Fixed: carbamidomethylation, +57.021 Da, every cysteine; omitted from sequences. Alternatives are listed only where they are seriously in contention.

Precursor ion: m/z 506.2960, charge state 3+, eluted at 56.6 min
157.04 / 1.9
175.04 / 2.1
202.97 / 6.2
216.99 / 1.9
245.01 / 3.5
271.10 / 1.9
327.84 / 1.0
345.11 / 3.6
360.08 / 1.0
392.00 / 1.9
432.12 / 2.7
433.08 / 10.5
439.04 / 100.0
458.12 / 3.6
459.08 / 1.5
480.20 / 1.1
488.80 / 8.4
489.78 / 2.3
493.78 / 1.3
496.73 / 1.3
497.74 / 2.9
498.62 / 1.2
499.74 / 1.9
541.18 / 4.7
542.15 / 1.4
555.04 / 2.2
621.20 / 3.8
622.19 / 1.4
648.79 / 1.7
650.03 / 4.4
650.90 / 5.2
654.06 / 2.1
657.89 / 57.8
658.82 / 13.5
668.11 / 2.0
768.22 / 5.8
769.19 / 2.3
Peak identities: 541.18 = y5 | 657.89 = y12++ | 439.04 = y12+++ | 202.97 = b2 | 432.12 = b8++ | 488.80 = b9++ | 433.08 = y12-H2O+++ | 175.04 = a2 | 621.20 = a6 | 542.15 = y5 isotope
Ranked matches:
* SDPVIHTLLPLSPK, probability 60%
* anything else, probability 40%
Observed mass: 1515.866 Da

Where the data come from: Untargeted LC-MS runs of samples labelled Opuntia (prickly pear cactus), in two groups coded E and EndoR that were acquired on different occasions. The protease here was trypsin. Fragmentation mode: CID. Fragment masses are of low resolution, good to about 0.5 m/z.